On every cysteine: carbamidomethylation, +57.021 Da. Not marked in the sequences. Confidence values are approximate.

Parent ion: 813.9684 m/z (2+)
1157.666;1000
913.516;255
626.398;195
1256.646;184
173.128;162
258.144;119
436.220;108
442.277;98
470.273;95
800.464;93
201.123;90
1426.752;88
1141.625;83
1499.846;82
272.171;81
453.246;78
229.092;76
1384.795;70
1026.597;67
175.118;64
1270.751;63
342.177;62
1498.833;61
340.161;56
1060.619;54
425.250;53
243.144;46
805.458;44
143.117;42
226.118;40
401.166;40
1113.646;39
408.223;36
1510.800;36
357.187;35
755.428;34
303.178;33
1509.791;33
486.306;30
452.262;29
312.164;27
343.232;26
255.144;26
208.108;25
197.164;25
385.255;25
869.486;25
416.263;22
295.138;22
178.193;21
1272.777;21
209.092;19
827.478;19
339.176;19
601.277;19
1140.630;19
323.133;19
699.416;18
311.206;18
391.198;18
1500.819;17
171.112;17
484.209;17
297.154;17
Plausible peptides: {"KNNLPFLTNVTLPR": "99%"}
Monoisotopic mass: 1625.9253 Da; Precursor mass error: -1.9 ppm; From protein: Acyl-CoA:lysophosphatidylglycerol acyltransferase 1 (LPGAT1, Q92604); Position in protein: 201-214; Protein's organism: Homo sapiens; Precursor neutral mass: 1625.922 Da; Residues the ladder does not order: F6-L7, N9-V10
Ion assignments:
y1: 175.118
b2-NH3: 226.118
int. NN: 229.092
b2: 243.144
y2-NH3: 255.144
y2: 272.171
b3-H2O: 339.176
b3-NH3: 340.161
int. NNL: 342.177
b3: 357.187
y3: 385.255
a4: 442.277
b4-H2O: 452.262
b4-NH3: 453.246
b4: 470.273
y4: 486.306
y6: 699.416
y7: 800.464
p-NH3++: 805.458
b7: 827.478
y9: 1060.619
a10: 1113.646
y10-NH3: 1140.630
b10: 1141.625
y10: 1157.666
y11: 1270.751
y12: 1384.795
y13: 1498.833
y13 M+1: 1499.846
Likely co-fragmented peptide: TVGIDDLTGEPLIQR (2+, m/z 813.94): b2 201.123, b3 258.144, y2 303.178, y3 416.263, y5 626.398, y9 1026.597, y11 1256.646, y13 1426.752

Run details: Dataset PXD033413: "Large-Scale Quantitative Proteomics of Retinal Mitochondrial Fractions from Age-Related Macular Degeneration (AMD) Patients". The sample under study is from Homo sapiens. Experimental condition: material: retinal pigment epithelium, organelle-enriched fraction; clinical group: no AMD (Minnesota Grading System stage 1). Cleavage enzyme: trypsin. Instrument = Orbitrap Fusion Lumos.